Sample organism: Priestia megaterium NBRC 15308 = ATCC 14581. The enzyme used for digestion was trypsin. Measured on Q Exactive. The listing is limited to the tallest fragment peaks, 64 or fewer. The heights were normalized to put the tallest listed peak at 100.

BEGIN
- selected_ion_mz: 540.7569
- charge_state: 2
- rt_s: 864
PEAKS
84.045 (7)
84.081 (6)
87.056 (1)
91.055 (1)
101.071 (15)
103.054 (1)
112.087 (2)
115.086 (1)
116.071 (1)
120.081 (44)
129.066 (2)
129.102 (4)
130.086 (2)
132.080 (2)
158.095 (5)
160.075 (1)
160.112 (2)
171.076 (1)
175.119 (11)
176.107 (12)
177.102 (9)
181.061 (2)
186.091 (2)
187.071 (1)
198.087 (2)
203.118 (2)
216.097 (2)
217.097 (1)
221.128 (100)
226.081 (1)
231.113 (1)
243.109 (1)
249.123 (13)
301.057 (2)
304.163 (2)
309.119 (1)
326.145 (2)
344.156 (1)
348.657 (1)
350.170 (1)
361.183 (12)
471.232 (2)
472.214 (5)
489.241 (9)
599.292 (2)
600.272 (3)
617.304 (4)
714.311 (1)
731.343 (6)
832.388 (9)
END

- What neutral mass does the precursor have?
  The m/z less the proton mass (1.00728), all multiplied by 2, is 1079.499 Da.

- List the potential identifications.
  TFTNQQGER
Conf.: 99%

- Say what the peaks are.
  imm E-H2O	84.045
imm N	87.056
imm Q	101.071
imm R-NH3	112.087
imm F	120.081
y1	175.119
internal GE	187.071
internal TN-H2O	198.087
internal TN	216.097
a2	221.128
b2-H2O	231.113
internal NQ	243.109
b2	249.123
y2	304.163
y3-NH3	344.156
b3	350.170
y3	361.183
y4-H2O	471.232
y4-NH3	472.214
y4	489.241
y5-H2O	599.292
y5-NH3	600.272
y5	617.304
y6-NH3	714.311
y6	731.343
y7	832.388

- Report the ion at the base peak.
  Ion: a2. m/z: 221.128. Corresponds to the first 2 residues (TF), charge 1+, minus CO.

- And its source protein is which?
  Single-stranded DNA-binding protein (ssb, A0A0B6A5N1), residues 36 to 44.

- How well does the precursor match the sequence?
  Calculated m/z 540.7571 implies an error of -0.3 ppm.

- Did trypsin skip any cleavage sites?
  None.